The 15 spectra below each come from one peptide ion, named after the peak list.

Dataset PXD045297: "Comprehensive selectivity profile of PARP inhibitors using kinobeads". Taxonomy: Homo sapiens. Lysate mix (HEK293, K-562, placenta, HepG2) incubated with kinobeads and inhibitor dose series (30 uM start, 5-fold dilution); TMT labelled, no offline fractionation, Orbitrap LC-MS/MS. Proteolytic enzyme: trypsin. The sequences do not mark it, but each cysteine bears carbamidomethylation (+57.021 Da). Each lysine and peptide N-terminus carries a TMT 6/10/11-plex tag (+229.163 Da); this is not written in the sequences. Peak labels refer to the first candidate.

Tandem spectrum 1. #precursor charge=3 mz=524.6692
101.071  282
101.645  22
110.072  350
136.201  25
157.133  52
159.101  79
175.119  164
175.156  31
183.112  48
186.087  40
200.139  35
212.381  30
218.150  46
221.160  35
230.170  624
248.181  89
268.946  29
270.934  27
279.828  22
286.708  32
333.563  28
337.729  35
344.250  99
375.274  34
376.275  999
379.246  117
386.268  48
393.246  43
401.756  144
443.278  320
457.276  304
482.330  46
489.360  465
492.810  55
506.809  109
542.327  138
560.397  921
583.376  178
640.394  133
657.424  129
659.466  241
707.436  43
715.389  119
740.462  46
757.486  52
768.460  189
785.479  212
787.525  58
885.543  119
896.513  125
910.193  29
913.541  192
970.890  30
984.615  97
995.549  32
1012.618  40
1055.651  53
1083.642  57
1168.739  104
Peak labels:
y1+ +K: 376.275
y2+ +I: 489.360
y3+ +A: 560.397
y4+ +V: 659.466
y5+ +Q: 787.525
b1+ +R: 386.268
b4+ +LTG: 657.424
b5+ +Q: 785.479
b5++: 393.246
b6+ +Q: 913.541
b6++: 457.276
b7+ +V: 1012.618
b7++: 506.809
b8+ +A: 1083.642
b8++: 542.327
y8-H2O+: 1055.651
y9-H2O+: 1168.739
b2-NH3+: 482.330
b3-NH3+: 583.376
b4-NH3+: 640.394
b5-NH3+: 768.460
b6-NH3+: 896.513
a5+: 757.486
a6+: 885.543
a7+: 984.615
int. GQ: 186.087
imm. Q: 101.071
tag ion: 230.170
Interpretation: RLTGQQVAIK
ID confidence: 99%
Precursor neutral mass: 1570.986 Da

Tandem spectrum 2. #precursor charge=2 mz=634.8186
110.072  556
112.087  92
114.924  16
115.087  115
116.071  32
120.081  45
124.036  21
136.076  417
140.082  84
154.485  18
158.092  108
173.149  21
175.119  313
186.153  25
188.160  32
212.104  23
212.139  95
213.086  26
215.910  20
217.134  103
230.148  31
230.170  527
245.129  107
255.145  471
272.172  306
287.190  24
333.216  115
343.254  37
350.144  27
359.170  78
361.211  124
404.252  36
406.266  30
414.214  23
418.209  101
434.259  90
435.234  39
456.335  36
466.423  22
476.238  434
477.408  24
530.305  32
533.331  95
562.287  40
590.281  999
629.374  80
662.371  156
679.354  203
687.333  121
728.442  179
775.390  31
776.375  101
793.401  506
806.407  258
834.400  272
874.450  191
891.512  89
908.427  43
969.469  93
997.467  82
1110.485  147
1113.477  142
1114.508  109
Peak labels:
y1+ +R: 175.119
y2+ +P: 272.172
y3+ +Y: 435.234
y5+ +PF: 679.354
y6+ +N: 793.401
y7+ +D: 908.427
b1+ +M: 361.211
b2+ +D: 476.238
b3+ +N: 590.281
b4+ +P: 687.333
b5+ +F: 834.400
b6+ +Y: 997.467
y1-NH3+: 158.092
y2-NH3+: 255.145
y3-NH3+: 418.209
y6-NH3+: 776.375
a1+: 333.216
a3+: 562.287
a5+: 806.407
a6+: 969.469
int. NP: 212.104
int. PF-CO: 217.134
int. PF: 245.129
int. NPF: 359.170
imm. R-NH3: 112.087
imm. F: 120.081
imm. Y: 136.076
tag ion: 230.170
Interpretation: MDNPFYPR
ID confidence: 99%
Precursor neutral mass: 1267.623 Da

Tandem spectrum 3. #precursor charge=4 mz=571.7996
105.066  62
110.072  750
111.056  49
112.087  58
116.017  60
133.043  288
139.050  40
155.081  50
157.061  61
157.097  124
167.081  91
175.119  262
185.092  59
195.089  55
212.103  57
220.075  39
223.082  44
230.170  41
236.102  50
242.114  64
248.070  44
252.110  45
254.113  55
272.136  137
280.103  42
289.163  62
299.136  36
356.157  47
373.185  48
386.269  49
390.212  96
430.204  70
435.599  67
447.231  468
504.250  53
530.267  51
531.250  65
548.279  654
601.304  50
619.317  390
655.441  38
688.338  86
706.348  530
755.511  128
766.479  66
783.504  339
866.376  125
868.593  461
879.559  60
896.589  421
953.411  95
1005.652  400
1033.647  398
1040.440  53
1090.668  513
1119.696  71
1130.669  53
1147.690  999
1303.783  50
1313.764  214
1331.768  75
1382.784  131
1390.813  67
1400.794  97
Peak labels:
y1+ +R: 175.119
y2+ +N: 289.163
y3+ +T: 390.212
y4+ +G: 447.231
y5+ +T: 548.279
y6+ +A: 619.317
y7+ +S: 706.348
y8+ +C: 866.376
y9+ +S: 953.411
y10+ +S: 1040.440
b1+ +R: 386.269
b4+ +VLG: 655.441
b5+ +Q: 783.504
b6+ +L: 896.589
b7+ +H: 1033.647
b8+ +G: 1090.668
b9+ +G: 1147.690
b11+ +PS: 1331.768
y2-NH3+: 272.136
y3-NH3+: 373.185
y4-NH3+: 430.204
y5-H2O+: 530.267
y5-NH3+: 531.250
y6-H2O+: 601.304
y7-H2O+: 688.338
b5-NH3+: 766.479
b6-NH3+: 879.559
b9-NH3+: 1130.669
b11-H2O+: 1313.764
b12-H2O+: 1400.794
a5+: 755.511
a6+: 868.593
a7+: 1005.652
a9+: 1119.696
a11+: 1303.783
int. GP: 155.081
int. PS-CO: 157.097
int. PS-H2O: 167.081
int. PS: 185.092
int. HG: 195.089
int. GGP: 212.103
int. SC-CO: 220.075
int. GPS: 242.114
int. SC: 248.070
int. HGG: 252.110
int. GGPS: 299.136
imm. H: 110.072
imm. R-NH3: 112.087
imm. C(cam): 133.043
tag ion: 230.170
Interpretation: RVLGQLHGGPSSCSATGTNR
ID confidence: 99%
Precursor neutral mass: 2283.169 Da

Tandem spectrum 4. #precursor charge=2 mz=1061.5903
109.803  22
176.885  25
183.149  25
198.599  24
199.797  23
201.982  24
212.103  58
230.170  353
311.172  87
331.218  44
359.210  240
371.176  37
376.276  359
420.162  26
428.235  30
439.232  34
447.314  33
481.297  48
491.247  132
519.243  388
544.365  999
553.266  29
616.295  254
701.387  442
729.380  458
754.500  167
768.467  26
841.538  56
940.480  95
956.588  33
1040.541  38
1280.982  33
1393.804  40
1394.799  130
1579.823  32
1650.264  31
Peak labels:
y1+ +K: 376.276
y2+ +A: 447.314
y3+ +P: 544.365
y5+ +PI: 754.500
y6+ +S: 841.538
y11+: 1393.804
b1+ +E: 359.210
b2+ +C: 519.243
b3+ +P: 616.295
b4+ +I: 729.380
b6+ +PN: 940.480
a1+: 331.218
a2+: 491.247
a4+: 701.387
int. PN: 212.103
int. PNV: 311.172
int. CPI: 371.176
int. PNVQ: 439.232
tag ion: 230.170
Interpretation: ECPIPNVQNSPIPAK
ID confidence: 99%
Precursor neutral mass: 2121.166 Da

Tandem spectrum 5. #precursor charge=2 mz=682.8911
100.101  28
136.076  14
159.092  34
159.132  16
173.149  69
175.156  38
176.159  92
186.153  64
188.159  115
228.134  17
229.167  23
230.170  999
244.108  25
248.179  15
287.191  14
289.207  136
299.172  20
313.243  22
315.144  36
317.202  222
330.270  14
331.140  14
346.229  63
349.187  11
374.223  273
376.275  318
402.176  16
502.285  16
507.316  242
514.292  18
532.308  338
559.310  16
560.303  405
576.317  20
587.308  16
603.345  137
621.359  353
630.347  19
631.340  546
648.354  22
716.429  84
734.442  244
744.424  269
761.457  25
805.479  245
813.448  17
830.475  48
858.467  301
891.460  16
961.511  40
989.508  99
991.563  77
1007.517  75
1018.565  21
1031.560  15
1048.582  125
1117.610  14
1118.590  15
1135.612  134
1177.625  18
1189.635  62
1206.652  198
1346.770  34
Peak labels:
y1+ +K: 376.275
y2+ +M: 507.316
y3+ +N: 621.359
y4+ +L: 734.442
y5+ +A: 805.479
y6+ +W: 991.563
y7+ +G: 1048.582
b1+ +S: 317.202
b2+ +G: 374.223
b3+ +W: 560.303
b4+ +A: 631.340
b5+ +L: 744.424
b6+ +N: 858.467
b7+ +M: 989.508
y3-H2O+: 603.345
y4-H2O+: 716.429
y7-NH3+: 1031.560
a1+: 289.207
a2+: 346.229
a3+: 532.308
a6+: 830.475
a7+: 961.511
int. LN: 228.134
int. GW: 244.108
int. ALN: 299.172
int. GWA: 315.144
imm. W: 159.092
tag ion: 230.170
Interpretation: SGWALNMK
ID confidence: 99%
Precursor neutral mass: 1363.768 Da

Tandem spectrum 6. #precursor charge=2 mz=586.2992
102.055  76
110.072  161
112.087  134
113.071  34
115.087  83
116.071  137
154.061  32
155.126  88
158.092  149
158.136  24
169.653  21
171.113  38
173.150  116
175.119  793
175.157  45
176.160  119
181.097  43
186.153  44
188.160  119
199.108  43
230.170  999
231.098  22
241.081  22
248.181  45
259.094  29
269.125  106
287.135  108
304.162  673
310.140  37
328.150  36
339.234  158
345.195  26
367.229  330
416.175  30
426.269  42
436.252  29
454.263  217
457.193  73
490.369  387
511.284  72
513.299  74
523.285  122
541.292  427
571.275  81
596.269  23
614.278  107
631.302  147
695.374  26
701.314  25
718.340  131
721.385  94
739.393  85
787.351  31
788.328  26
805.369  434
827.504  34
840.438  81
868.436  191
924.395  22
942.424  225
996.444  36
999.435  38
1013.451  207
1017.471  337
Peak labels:
y1+ +R: 175.119
y2+ +E: 304.162
y5+ +PTE: 631.302
y6+ +S: 718.340
y7+ +S: 805.369
b1+ +H: 367.229
b2+ +S: 454.263
b3+ +S: 541.292
b5+ +PT: 739.393
b6+ +E: 868.436
y1-NH3+: 158.092
y2-NH3+: 287.135
y3-NH3+: 416.175
y5-NH3+: 614.278
y6-NH3+: 701.314
y7-H2O+: 787.351
b2-H2O+: 436.252
b3-H2O+: 523.285
b5-H2O+: 721.385
a1+: 339.234
a2+: 426.269
a3+: 513.299
a6+: 840.438
int. PT-CO: 171.113
int. PT-H2O: 181.097
int. PT: 199.108
int. TE: 231.098
int. EE-H2O: 241.081
int. EE: 259.094
int. PTE-H2O: 310.140
int. PTE: 328.150
int. PTEE: 457.193
imm. E: 102.055
imm. H: 110.072
imm. R-NH3: 112.087
tag ion: 230.170
Interpretation: HSSPTEER
ID confidence: 99%
Precursor neutral mass: 1170.584 Da

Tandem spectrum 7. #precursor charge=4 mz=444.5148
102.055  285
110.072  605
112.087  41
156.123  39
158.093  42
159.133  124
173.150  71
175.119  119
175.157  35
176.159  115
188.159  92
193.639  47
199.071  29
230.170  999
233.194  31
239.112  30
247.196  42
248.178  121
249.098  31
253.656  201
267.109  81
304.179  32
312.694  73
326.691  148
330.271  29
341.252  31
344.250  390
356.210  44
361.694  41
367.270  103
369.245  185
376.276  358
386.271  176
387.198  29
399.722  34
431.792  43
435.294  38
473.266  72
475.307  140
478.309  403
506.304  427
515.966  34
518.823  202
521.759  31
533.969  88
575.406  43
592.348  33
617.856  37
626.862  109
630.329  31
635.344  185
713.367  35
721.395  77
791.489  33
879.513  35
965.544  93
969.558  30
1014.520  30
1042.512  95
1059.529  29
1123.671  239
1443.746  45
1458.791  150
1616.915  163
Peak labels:
y1+ +K: 376.276
y2++ +K: 367.270
y3++ +E: 431.792
y4++ +S: 475.307
y5++ +S: 518.823
y6+ +S: 1123.671
y7++ +E: 626.862
b1+ +R: 386.271
b1++: 193.639
b3++ +HE: 326.691
b7+: 1042.512
b7++: 521.759
y7-H2O++: 617.856
b2-NH3+: 506.304
b2-NH3++: 253.656
b3-NH3+: 635.344
b4-H2O+: 721.395
b4-NH3++: 361.694
a7+: 1014.520
parent+++: 592.348
int. HE-CO: 239.112
int. HE-H2O: 249.098
int. HE: 267.109
imm. E: 102.055
imm. H: 110.072
imm. R-NH3: 112.087
tag ion: 230.170
Interpretation: RHESSSEKK
ID confidence: 99%
Precursor neutral mass: 1774.030 Da

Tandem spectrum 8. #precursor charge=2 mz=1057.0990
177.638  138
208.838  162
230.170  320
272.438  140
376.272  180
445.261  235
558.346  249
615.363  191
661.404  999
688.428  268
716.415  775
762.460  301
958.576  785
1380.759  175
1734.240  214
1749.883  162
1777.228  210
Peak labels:
y1+ +K: 376.272
y4+ +PTS: 661.404
y5+ +T: 762.460
y7+ +PV: 958.576
b3+ +GSA: 445.261
b4+ +L: 558.346
b5+ +G: 615.363
b6+ +T: 716.415
y12-NH3+: 1380.759
tag ion: 230.170
Interpretation: GSALGTPAAAEPVTPTSK
ID confidence: 90%
Precursor neutral mass: 2112.183 Da

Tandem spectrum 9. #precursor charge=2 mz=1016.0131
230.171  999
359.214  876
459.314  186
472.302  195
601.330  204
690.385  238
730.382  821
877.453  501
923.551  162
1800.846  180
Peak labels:
b1+ +E: 359.214
b2+ +I: 472.302
b4+ +EE: 730.382
b5+ +F: 877.453
y2-CH4SO+: 459.314
y4-CH4SO+: 690.385
tag ion: 230.171
Interpretation: EIEEFLSEAACM(ox)K
ID confidence: 90%
Precursor neutral mass: 2030.012 Da

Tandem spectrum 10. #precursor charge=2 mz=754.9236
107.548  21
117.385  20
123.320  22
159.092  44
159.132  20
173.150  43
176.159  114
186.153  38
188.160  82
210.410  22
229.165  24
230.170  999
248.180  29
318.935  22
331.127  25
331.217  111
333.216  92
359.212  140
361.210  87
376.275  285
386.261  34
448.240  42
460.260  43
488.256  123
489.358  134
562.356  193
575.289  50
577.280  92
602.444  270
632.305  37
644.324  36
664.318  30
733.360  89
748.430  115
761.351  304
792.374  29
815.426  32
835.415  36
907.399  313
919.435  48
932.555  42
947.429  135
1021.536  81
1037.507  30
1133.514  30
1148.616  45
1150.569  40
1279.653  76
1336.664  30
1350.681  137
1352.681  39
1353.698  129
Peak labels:
y2+ +KL: 489.358
y3+ +I: 602.444
y6+ +SQD: 932.555
y8+ +SE: 1148.616
b1+ +M: 361.210
b2+ +S: 448.240
b3+ +E: 577.280
b4+ +S: 664.318
b5+ +Q: 792.374
b6+ +D: 907.399
a1+: 333.216
tag ion: 230.170
Interpretation: MSESQDIKL
ID confidence: 99%
Precursor neutral mass: 1507.833 Da

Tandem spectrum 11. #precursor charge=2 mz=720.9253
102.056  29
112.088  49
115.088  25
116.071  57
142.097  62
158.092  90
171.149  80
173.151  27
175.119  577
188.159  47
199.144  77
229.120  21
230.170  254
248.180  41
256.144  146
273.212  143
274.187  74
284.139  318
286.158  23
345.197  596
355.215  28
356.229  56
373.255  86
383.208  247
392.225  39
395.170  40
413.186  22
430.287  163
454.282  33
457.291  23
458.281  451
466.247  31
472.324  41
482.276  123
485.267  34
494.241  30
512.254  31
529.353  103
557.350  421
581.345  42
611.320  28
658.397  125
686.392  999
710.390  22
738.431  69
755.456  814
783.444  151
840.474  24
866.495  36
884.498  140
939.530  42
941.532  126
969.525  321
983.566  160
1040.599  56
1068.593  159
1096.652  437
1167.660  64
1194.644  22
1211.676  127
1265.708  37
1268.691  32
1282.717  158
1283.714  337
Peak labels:
y1+ +R: 175.119
y2+ +V: 274.187
y3+ +V: 373.255
y4+ +V: 472.324
y5+ +W: 658.397
y6+ +P: 755.456
y7+ +E: 884.498
y8+ +V: 983.566
y9+ +L: 1096.652
b1+ +D: 345.197
b2+ +L: 458.281
b3+ +V: 557.350
b4+ +E: 686.392
b5+ +P: 783.444
b6+ +W: 969.525
b7+ +V: 1068.593
b8+ +V: 1167.660
y1-NH3+: 158.092
y3-NH3+: 356.229
y6-NH3+: 738.431
y7-H2O+: 866.495
a2+: 430.287
a3+: 529.353
a6+: 941.532
a7+: 1040.599
int. VV-CO: 171.149
int. VV: 199.144
int. VE: 229.120
int. PW-CO: 256.144
int. PW: 284.139
int. PWV: 383.208
int. PWVV: 482.276
int. VEPW: 512.254
int. PWVVV: 581.345
imm. E: 102.056
imm. R-NH3: 112.088
tag ion: 230.170
Interpretation: DLVEPWVVVR
ID confidence: 99%
Precursor neutral mass: 1439.836 Da

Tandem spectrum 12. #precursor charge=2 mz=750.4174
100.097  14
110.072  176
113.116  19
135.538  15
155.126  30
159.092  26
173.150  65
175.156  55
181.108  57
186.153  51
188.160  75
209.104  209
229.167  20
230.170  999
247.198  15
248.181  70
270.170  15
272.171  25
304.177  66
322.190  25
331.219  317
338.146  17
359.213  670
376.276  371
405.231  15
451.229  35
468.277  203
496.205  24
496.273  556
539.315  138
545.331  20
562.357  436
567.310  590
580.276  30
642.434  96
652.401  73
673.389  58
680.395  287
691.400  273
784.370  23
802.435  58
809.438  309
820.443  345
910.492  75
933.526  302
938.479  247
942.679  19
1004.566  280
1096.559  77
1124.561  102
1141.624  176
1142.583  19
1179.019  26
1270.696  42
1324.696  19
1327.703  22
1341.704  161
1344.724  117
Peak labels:
y1+ +K: 376.276
y2+ +W: 562.357
y3+ +E: 691.400
y4+ +E: 820.443
y5+ +I: 933.526
y6+ +A: 1004.566
y7+ +H: 1141.624
b1+ +E: 359.213
b2+ +H: 496.273
b3+ +A: 567.310
b4+ +I: 680.395
b5+ +E: 809.438
b6+ +E: 938.479
b7+ +W: 1124.561
y2-NH3+: 545.331
y3-H2O+: 673.389
y4-H2O+: 802.435
a1+: 331.219
a2+: 468.277
a3+: 539.315
a4+: 652.401
a6+: 910.492
a7+: 1096.559
int. HA-CO: 181.108
int. HA: 209.104
int. HAI: 322.190
int. HAIE: 451.229
imm. H: 110.072
imm. W: 159.092
tag ion: 230.170
Interpretation: EHAIEEWK
ID confidence: 99%
Precursor neutral mass: 1498.820 Da

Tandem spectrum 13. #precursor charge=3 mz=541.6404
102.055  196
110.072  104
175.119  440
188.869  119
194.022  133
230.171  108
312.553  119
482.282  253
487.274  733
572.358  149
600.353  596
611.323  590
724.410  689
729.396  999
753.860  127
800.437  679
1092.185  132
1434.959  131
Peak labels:
y1+ +R: 175.119
y4+ +GHL: 482.282
y5+ +E: 611.323
y6+ +L: 724.410
b2+ +EQ: 487.274
b3+ +L: 600.353
b4+ +E: 729.396
b5+ +A: 800.437
a3+: 572.358
imm. E: 102.055
imm. H: 110.072
tag ion: 230.171
Interpretation: EQLEAVLEGHLR
ID confidence: 99%
Precursor neutral mass: 1621.899 Da

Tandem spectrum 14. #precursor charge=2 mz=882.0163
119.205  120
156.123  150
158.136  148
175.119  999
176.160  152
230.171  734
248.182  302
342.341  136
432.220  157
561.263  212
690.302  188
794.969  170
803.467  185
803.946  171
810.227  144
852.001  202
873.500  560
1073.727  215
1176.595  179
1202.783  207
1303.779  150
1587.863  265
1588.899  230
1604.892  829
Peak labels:
y1+ +R: 175.119
y3+ +QE: 432.220
y4+ +E: 561.263
y5+ +E: 690.302
y7+ +KE: 1176.595
b3+ +KKE: 1073.727
b4+ +E: 1202.783
b7+ +EQE: 1588.899
b7++: 794.969
parent-NH3++: 873.500
tag ion: 230.171
Interpretation: KKEEEQER
ID confidence: 95%
Precursor neutral mass: 1762.018 Da

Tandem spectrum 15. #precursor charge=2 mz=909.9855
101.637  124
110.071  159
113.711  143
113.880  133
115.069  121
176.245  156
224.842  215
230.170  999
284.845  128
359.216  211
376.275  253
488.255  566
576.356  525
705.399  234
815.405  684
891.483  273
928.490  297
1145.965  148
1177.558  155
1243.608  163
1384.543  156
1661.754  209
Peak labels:
y1+ +K: 376.275
y3+ +AE: 576.356
y4+ +E: 705.399
y5+ +W: 891.483
b1+ +E: 359.216
b2+ +E: 488.255
b5+ +AQQ: 815.405
b6+ +L: 928.490
b8+ +WE: 1243.608
tag ion: 230.170
Interpretation: EEAQQLWEAEK
ID confidence: 99%
Precursor neutral mass: 1817.956 Da